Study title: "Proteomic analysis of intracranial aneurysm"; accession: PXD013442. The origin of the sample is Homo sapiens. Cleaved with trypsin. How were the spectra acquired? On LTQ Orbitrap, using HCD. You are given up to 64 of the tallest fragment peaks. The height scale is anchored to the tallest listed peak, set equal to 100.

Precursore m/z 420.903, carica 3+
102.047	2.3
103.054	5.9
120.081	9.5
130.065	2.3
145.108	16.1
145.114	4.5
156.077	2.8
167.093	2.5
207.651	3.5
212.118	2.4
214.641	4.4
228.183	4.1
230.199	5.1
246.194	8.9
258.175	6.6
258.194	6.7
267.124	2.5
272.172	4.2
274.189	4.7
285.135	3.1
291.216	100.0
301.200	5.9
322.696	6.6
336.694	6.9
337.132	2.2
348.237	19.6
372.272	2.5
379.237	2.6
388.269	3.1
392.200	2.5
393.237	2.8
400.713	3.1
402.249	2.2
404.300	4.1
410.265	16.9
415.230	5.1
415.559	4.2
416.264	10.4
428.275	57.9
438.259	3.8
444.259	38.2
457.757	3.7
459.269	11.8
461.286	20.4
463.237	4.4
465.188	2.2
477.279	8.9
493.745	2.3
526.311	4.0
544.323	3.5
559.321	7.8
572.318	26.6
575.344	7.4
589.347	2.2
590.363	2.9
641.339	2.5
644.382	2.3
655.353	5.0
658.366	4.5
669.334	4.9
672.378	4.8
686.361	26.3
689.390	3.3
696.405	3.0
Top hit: (itraq4)-LGEQNFHK(itraq4)
Probability correct: 0.99
Competing matches: none
Elemental formula: C51[13C]6H89N15[15N]2O15
Theoretical neutral mass: 1259.6866 Da
Explained intensity: 63%
Cleavages seen: 6 of 7
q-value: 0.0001
Protein's organism: Homo sapiens
Stretches of unproven order: G2-E3
Fragment matches: 120.081 (immonium F), 145.108 (tag ion), 214.641 (y2++), 230.199 (a1), 258.194 (b1), 274.189 (y1-NH3), 285.135 (int. FH), 291.216 (y1), 400.713 (y5-NH3++), 410.265 (y2-H2O), 415.230 (precursor-NH3+++), 416.264 (a3), 428.275 (y2), 444.259 (b3), 493.745 (y7-NH3++), 544.323 (a4), 572.318 (b4), 575.344 (y3), 658.366 (a5), 669.334 (b5-NH3), 686.361 (b5), 689.390 (y4)